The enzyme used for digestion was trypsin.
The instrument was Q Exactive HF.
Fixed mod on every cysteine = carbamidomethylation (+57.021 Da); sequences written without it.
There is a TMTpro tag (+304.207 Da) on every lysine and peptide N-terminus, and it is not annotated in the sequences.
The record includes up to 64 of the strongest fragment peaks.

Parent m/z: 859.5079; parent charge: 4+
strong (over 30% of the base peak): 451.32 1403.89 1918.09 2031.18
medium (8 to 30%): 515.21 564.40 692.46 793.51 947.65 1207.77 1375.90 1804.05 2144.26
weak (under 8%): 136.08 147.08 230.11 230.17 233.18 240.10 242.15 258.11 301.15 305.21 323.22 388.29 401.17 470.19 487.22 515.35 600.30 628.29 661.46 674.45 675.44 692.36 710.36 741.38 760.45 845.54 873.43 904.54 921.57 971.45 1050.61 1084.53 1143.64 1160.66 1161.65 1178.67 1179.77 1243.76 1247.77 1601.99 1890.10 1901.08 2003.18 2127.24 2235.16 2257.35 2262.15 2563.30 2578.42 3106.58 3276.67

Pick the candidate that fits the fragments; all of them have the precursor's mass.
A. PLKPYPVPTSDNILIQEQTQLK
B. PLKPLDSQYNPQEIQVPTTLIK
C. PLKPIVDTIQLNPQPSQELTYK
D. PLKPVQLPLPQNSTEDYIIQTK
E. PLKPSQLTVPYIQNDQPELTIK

Option A. Totals of matched b and y ions: 17 for A, 4 for B, 4 for C, 4 for D and 4 for E.

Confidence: high, 99%
Fragment matches:
451.32 → y1
564.40 → y2
692.46 → y3
793.51 → y4
921.57 → y5
1050.61 → y6
1178.67 → y7
515.35 → b2
947.65 → b3
1207.77 → b5
1403.89 → b7
1601.99 → b9
1804.05 → b11
1918.09 → b12
2031.18 → b13
2144.26 → b14
2257.35 → b15
674.45 → y3-H2O
675.44 → y3-NH3
904.54 → y5-NH3
1160.66 → y7-H2O
1161.65 → y7-NH3
1901.08 → b12-NH3
2127.24 → b14-NH3
1179.77 → a5
1375.90 → a7
1890.10 → a12
2003.18 → a13
230.11 → internal QT
240.10 → internal QE-H2O
242.15 → internal IQ
258.11 → internal QE
401.17 → internal PTSD
487.22 → internal QEQT
515.21 → internal PTSDN
628.29 → internal PTSDNI
136.08 → immonium Y
305.21 → tag ion